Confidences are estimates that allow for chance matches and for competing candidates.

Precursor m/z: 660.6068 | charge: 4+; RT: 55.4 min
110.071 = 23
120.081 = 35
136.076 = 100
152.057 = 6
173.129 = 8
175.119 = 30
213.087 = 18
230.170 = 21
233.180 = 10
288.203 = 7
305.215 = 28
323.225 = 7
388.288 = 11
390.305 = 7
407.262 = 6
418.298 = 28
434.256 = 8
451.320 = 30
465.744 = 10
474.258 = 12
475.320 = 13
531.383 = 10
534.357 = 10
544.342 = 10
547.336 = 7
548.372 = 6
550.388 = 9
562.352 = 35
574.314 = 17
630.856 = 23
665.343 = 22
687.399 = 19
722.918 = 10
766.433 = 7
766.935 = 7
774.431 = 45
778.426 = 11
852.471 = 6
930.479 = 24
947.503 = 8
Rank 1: [+304.2071]-LGSPDYGNSALLSLPGYRPTTR
ID confidence: 0.99
Formula: C111[13C]7H188N30[15N]2O36 | Intensity explained: 64% | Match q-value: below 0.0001 | Species: Homo sapiens | Precursor neutral mass: 2638.398 Da | Order not shown by the fragments: P4-D5, Y6-N8, S13-L14, P15-T21
Fragment matches: 136.076 = imm Y, 175.119 = y1, 213.087 = internal PD, 305.215 = whole tag, 390.305 = a1, 418.298 = b1, 465.744 = y8-17^2+, 475.320 = b2, 534.357 = a3, 544.342 = b3-18, 562.352 = b3, 574.314 = y10^2+, 630.856 = y11^2+, 687.399 = y12^2+, 722.918 = y13^2+, 766.433 = y14^2+, 766.935 = y14^2+ M+1, 774.431 = b5, 930.479 = y8-17, 947.503 = y8

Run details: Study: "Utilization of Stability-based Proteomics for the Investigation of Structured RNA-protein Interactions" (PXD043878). Organism of origin: Homo sapiens. Conditions of this sample: strain: LNCaP; material: nuclear lysate. Proteins were subjected to digestion with trypsin. Fragment spectra were generated by HCD and measured on Orbitrap Exploris 480.